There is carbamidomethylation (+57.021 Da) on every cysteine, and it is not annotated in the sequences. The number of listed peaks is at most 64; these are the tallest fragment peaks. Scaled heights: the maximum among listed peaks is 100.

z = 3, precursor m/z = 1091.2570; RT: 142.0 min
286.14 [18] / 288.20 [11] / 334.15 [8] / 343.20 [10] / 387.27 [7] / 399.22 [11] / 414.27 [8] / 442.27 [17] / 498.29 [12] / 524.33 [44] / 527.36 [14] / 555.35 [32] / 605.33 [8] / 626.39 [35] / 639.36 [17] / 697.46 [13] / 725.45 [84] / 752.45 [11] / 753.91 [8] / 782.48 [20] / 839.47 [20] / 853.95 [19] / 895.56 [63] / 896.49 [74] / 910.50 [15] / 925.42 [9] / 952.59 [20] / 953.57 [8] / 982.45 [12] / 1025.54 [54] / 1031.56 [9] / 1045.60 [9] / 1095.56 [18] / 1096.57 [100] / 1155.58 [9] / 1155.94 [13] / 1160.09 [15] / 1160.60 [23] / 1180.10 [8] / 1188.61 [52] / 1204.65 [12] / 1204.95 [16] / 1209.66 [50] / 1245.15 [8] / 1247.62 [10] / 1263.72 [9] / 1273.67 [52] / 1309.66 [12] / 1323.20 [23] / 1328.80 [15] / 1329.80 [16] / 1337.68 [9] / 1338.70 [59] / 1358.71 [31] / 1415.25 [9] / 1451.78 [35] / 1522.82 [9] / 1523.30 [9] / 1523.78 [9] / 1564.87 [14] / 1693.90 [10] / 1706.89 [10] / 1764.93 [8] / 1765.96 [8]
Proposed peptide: KVDVIAVGIGQDVNEAELLEIAEGGLDHVIR
Assignment confidence: 75%
Alternatives: n/a
Fragment matches: 1096.57 (y20²⁺) | 725.45 (b7) | 895.56 (b9) | 524.33 (y4) | 626.39 (b6) | 555.35 (b5) | 1160.60 (y21²⁺) | 952.59 (b10) | 782.48 (b8) | 286.14 (GLD internal) | 639.36 (y5) | 442.27 (b4) | 527.36 (a5) | 697.46 (a7) | 288.20 (y2) | 752.45 (y6) | 399.22 (DVIA internal) | 343.20 (b3) | 1522.82 (y29²⁺) | 1180.10 (y22-H2O²⁺) | 414.27 (a4) | 387.27 (y3)

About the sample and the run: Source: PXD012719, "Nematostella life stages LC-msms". Organism(s): Nematostella vectensis. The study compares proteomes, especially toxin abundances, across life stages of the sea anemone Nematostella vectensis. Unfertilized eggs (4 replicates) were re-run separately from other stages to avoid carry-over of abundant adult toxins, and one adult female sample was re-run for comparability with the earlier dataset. The digest was prepared with trypsin. Instrument = Q Exactive; fragmentation = HCD.